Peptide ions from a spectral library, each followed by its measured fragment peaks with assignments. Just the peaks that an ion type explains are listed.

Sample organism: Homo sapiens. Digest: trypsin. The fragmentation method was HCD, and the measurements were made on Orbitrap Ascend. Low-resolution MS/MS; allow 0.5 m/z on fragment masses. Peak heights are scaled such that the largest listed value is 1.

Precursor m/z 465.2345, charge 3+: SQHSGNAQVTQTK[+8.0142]
137.1: 0.262 "y1-H2O+"
238.2: 0.134 "y2-H2O+"
256.2: 0.284 "y2+"
341.6: 0.372 "b7++"
353.1: 0.233 "b3+"
356.9: 0.155 "y6++"
384.3: 0.283 "y3+"
467.3: 0.178 "y4-H2O+"
485.3: 0.916 "y4+"
497.2: 0.116 "b5+"
566.3: 0.205 "y5-H2O+"
584.4: 1.000 "y5+"
585.3: 0.112 "y5+ iso1"
611.2: 0.417 "b6+"
682.3: 0.404 "b7+"
695.4: 0.555 "y6-NH3+"
712.5: 0.132 "y6+"
810.4: 0.204 "b8+"
Assignment confidence: 0.99